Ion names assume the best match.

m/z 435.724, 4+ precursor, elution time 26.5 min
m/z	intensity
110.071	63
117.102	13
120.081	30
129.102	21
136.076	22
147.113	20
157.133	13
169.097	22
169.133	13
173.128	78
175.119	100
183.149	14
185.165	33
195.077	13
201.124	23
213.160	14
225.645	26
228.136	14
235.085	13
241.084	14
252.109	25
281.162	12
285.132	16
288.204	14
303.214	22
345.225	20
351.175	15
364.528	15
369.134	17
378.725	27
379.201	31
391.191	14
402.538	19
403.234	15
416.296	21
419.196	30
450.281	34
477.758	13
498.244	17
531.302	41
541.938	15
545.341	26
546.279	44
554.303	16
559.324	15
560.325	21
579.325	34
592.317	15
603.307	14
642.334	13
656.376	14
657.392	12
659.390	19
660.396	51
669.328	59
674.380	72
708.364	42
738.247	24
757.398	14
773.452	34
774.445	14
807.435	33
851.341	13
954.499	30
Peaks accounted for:
m/z 147.113: y_1
m/z 303.214: y_2
m/z 416.296: y_3
m/z 545.341: y_4
m/z 674.380: y_5
m/z 773.452: y_6
m/z 592.317: y_9^2
m/z 228.136: b_2
m/z 129.102: y_1-H2O
m/z 656.376: y_5-H2O
m/z 110.071: H immonium
Proposed sequence: VQEEAHC[Carbamidomethyl]LVEELRK
Assignment confidence: 99%
Mods: carbamidomethylation on C7; Elemental formula: C73H122N22O25S; Share of listed intensity explained: 20%; Cleavages seen: 8 of 13

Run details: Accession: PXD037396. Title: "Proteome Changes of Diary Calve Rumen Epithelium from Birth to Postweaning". The sample was taken from Bos taurus. Sample details: strain: Holstein; material: rumen epithelium. Enzyme used for proteolysis: trypsin. Peptides were fragmented with HCD and the spectra were recorded on Q Exactive HF.